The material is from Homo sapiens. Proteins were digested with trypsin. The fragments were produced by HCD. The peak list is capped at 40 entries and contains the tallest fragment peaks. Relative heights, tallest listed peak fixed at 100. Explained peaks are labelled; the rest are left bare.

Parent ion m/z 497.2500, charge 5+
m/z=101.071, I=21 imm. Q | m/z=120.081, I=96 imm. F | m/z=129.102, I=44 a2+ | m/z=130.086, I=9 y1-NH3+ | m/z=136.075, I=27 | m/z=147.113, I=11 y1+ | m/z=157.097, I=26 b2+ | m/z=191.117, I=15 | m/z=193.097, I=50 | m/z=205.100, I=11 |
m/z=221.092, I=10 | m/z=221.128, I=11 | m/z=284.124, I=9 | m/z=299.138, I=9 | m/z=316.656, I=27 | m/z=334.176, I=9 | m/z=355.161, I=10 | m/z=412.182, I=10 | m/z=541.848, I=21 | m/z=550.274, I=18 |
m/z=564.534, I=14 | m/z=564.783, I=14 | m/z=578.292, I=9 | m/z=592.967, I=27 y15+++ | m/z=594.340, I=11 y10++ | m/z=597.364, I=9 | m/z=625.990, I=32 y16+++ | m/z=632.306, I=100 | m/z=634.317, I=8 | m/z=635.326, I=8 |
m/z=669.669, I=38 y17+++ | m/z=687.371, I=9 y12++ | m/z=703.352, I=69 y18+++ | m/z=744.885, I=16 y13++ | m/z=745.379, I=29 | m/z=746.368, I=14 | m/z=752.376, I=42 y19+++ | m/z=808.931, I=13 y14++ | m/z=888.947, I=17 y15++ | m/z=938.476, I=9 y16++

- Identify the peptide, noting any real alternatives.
  VGAFTMVC[Carbamidomethyl]KDADEAKRVESQLK 0.90

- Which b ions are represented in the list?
  b2.

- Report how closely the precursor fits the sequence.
  By calculation the m/z is 497.2544, which means an error of -8.8 ppm.

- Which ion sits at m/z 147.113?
  The ion y1+ gives the peak at m/z 147.113; it corresponds to the last residue (K), charge 1+.